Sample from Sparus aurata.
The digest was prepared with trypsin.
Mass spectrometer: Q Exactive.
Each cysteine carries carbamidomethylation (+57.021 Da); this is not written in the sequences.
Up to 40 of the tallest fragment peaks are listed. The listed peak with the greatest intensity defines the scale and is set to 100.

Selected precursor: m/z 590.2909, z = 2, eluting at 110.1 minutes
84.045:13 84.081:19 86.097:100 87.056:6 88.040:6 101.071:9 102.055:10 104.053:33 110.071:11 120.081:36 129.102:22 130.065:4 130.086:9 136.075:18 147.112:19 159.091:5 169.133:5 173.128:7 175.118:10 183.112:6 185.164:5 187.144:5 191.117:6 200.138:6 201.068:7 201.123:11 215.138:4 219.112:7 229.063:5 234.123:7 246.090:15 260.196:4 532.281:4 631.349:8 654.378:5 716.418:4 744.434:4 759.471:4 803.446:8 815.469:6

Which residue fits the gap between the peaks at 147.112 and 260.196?
The observed gap, 113.084, agrees with the residue mass of leucine or isoleucine (L/I), 113.084.

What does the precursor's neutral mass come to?
1178.567 Da [(m/z − 1.00728) × 2].

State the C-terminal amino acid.
The residue is lysine (K).

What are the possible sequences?
1. MNMSLDDIIK | near certain, 99%

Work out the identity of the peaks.
y1 = 147.112 | y2 = 260.196 | y6 = 716.418 | y7 = 803.446 | b2 = 246.090 | y1-H2O = 129.102 | y1-NH3 = 130.086 | b2-NH3 = 229.063 | int SL-CO = 173.128 | int SL-H2O = 183.112 | int SL = 201.123 | Imm-K-NH3 = 84.081 | Imm-L/I = 86.097 | Imm-N = 87.056 | Imm-D = 88.040 | Imm-M = 104.053